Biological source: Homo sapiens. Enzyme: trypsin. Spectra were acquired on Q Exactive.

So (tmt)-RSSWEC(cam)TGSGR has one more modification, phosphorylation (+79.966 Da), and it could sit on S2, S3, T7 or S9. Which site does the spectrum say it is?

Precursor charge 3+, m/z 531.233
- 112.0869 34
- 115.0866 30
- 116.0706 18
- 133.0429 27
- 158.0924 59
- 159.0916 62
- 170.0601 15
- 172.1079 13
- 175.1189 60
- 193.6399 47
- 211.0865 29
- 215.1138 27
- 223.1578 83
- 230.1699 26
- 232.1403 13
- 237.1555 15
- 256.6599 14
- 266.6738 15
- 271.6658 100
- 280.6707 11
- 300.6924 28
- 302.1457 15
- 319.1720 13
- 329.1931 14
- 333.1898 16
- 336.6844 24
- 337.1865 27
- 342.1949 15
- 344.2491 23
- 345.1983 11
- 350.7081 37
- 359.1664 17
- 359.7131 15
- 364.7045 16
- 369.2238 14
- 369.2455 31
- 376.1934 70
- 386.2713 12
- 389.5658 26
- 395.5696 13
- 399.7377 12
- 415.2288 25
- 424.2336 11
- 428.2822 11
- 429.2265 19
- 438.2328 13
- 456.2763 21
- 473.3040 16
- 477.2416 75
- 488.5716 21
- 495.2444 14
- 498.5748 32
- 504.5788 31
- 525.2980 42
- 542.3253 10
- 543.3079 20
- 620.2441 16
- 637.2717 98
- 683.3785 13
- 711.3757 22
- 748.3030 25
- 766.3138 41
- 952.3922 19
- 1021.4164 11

The modification sits at S3, so the peptide is (tmt)-RSS(ph)WEC(cam)TGSGR. S3 fits b2(2+) at 237.1555 and b2 at 473.3040; the alternative, S2, fails to. Putting the modification on S3 matches y5 at 477.2416, y7 at 766.3138 and y8 at 952.3922; putting it on T7 does not. ion(s): y4 at 376.1934, y5 at 477.2416 and y6 at 637.2717 | fits: S3 | does not fit: S9.

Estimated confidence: almost certain
Identified fragments: 271.6658 b3-H3PO4(2+) | 637.2717 y6 | 477.2416 y5 | 376.1934 y4 | 159.0916 immonium W | 175.1189 y1 | 158.0924 y1-NH3 | 193.6399 b1(2+) | 766.3138 y7 | 112.0869 immonium R-NH3 | 498.5748 prec-H3PO4(3+) | 215.1138 y2-NH3 | 133.0429 immonium C(cam) | 230.1699 whole tag | 748.3030 y7-H2O | 456.2763 b2-NH3 | 952.3922 y8 | 429.2265 b5-H3PO4(2+) | 359.1664 y4-NH3 | 620.2441 y6-NH3 | 473.3040 b2 | 364.7045 b4-H3PO4(2+) | 302.1457 y3-NH3 | 237.1555 b2(2+) | 232.1403 y2 | 319.1720 y3 | 386.2713 b1 | 1021.4164 y9-H3PO4 | 542.3253 b3-H3PO4